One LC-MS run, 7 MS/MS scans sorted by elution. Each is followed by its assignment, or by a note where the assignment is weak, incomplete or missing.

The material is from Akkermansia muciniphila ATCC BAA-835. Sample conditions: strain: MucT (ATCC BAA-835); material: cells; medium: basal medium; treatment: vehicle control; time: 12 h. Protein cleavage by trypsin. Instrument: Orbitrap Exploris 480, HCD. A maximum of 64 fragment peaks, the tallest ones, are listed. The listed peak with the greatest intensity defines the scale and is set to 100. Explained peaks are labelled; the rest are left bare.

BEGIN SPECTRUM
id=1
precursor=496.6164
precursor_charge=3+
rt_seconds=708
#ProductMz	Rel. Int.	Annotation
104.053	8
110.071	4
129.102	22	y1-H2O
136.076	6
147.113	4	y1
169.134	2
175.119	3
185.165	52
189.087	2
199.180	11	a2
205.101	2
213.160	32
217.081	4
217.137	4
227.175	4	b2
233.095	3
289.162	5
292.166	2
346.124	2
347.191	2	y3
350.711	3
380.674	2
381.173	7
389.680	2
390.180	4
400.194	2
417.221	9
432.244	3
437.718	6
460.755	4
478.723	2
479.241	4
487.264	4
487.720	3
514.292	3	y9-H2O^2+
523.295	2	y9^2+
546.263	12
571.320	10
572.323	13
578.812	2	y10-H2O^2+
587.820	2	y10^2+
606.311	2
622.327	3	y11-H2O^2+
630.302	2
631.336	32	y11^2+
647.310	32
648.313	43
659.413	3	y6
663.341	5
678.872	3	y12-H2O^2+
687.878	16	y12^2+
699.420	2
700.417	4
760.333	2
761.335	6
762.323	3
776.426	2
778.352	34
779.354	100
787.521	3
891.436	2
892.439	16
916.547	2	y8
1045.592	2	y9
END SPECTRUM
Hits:
1. ILSEEEKAKLAEK: confident
Looks chimeric with: VLMTEQGGR, charge 2, m/z 495.76; its peaks: y1 175.119, b2 213.160, y3 289.162, y4 417.221, y5 546.263, y6 647.310, y7 778.352, y8 891.436

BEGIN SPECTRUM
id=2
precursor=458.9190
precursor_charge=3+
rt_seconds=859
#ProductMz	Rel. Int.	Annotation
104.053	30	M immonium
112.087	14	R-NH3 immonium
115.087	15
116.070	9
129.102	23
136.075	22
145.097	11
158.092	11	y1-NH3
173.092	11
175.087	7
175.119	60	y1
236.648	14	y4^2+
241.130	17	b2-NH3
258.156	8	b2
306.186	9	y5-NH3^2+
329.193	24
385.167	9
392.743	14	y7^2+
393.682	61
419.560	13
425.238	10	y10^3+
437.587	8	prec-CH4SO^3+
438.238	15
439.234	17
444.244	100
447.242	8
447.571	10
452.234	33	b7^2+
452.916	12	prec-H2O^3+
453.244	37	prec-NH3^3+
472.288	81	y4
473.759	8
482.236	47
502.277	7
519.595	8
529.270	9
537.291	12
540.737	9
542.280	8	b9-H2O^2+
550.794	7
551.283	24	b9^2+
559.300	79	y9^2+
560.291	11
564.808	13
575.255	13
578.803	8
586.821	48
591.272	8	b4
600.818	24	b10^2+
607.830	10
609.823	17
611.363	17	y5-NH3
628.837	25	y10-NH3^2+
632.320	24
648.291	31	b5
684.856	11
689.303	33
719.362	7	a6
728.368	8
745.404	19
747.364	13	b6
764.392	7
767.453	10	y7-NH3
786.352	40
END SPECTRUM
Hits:
1. TRWM(ox)GVRPTVR: confident

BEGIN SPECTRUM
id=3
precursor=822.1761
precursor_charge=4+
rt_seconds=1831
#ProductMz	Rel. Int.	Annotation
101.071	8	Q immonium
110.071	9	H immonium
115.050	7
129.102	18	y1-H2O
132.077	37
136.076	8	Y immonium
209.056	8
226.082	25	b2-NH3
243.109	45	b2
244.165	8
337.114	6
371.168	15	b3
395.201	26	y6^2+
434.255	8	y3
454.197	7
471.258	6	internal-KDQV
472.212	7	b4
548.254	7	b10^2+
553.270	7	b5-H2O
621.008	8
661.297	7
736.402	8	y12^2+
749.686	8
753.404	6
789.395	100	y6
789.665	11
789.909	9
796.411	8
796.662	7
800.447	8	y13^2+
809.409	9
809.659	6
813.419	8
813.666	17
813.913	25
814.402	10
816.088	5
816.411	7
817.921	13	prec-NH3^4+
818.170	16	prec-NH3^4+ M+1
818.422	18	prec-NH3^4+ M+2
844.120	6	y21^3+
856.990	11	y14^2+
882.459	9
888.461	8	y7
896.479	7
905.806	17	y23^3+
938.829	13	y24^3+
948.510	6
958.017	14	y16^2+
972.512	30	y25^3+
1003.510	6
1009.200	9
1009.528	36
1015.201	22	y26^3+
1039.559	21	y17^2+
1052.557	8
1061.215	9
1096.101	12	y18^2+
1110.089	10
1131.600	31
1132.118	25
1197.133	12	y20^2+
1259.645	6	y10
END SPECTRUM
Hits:
1. NQQTVANHMAIYSDLKVLKDQVPEEMRK: confident

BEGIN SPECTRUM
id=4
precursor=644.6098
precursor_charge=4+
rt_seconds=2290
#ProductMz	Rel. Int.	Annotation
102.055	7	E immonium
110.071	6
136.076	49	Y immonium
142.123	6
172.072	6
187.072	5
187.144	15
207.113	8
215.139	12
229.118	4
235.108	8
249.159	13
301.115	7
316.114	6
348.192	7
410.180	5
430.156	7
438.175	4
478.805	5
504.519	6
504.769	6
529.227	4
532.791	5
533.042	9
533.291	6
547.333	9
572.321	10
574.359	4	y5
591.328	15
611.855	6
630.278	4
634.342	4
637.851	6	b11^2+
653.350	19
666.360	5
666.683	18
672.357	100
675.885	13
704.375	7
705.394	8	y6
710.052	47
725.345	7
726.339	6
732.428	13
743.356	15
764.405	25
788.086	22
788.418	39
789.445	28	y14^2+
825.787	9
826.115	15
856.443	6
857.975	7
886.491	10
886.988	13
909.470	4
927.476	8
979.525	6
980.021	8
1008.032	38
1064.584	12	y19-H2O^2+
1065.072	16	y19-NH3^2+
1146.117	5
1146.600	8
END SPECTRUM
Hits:
1. KITSKDIPDIYPIGSEIMVQVTK: tentative

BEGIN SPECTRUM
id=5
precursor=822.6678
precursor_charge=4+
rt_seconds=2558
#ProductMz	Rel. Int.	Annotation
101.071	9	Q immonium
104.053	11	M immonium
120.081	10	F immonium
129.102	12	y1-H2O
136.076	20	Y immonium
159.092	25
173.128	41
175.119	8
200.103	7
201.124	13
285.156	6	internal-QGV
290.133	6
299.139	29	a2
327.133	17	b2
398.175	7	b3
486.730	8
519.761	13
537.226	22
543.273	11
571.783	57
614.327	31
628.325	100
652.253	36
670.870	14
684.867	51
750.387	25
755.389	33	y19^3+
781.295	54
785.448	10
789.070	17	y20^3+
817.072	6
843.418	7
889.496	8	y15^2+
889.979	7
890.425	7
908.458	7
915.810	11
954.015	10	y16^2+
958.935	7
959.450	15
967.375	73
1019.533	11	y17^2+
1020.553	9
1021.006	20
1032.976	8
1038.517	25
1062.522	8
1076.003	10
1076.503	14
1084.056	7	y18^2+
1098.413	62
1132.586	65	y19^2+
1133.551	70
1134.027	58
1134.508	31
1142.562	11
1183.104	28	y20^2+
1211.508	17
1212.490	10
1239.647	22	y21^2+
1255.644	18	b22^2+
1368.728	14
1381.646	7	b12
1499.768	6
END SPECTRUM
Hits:
1. YYAQQGVITPEMEFVAIRENLGREQAFK: fairly confident
Looks chimeric with: TVDSFHRELGLIMWEDCGMAR, charge 3, m/z 822.72; its peaks: y1 175.119, b2 201.124, y5 537.226, y6 652.253, y7 781.295, b7 843.418, y8 967.375, y9 1098.413, b10 1142.562, y10 1211.508, b12 1368.728, b13 1499.768

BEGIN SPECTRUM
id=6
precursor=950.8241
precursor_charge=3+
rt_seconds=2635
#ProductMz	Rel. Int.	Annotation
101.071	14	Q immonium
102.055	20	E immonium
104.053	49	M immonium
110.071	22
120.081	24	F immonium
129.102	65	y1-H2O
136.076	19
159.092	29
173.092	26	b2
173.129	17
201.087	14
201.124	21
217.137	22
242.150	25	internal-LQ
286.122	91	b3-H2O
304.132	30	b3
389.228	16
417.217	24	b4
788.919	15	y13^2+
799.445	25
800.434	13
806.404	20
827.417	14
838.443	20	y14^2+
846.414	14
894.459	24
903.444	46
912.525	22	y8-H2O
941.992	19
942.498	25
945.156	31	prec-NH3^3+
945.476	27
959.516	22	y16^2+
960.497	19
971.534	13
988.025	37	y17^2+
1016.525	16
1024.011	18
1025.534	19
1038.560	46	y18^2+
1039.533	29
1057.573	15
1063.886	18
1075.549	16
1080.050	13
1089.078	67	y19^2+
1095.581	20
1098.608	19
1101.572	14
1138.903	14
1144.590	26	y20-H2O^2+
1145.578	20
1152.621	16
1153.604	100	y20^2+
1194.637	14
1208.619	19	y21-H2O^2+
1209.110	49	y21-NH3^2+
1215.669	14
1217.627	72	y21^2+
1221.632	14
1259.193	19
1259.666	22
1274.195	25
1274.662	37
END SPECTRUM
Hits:
1. ATMLQETTGELVFEVDRDANKIEIK: fairly confident

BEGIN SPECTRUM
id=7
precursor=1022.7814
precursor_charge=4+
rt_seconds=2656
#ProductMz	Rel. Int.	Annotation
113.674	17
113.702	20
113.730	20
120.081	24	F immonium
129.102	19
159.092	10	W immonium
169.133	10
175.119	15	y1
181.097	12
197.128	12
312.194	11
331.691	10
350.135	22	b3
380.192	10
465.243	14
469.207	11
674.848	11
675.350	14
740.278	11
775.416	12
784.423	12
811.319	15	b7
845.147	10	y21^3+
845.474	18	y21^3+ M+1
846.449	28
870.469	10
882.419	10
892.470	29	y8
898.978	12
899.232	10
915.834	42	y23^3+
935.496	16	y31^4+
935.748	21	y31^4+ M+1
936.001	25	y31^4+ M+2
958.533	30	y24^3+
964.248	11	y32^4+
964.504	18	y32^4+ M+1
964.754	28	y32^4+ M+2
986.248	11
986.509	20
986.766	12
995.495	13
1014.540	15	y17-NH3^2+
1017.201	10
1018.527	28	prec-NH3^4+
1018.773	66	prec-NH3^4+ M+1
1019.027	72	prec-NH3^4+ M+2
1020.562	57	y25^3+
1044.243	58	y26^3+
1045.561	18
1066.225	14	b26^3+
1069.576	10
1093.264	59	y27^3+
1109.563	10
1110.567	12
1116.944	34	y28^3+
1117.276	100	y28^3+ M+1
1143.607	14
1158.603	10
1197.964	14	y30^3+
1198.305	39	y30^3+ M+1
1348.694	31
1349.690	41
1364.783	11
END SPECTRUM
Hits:
1. FSDFNEAFAWKPDVIYLLRVQKERQDAPFFPSAR: fairly confident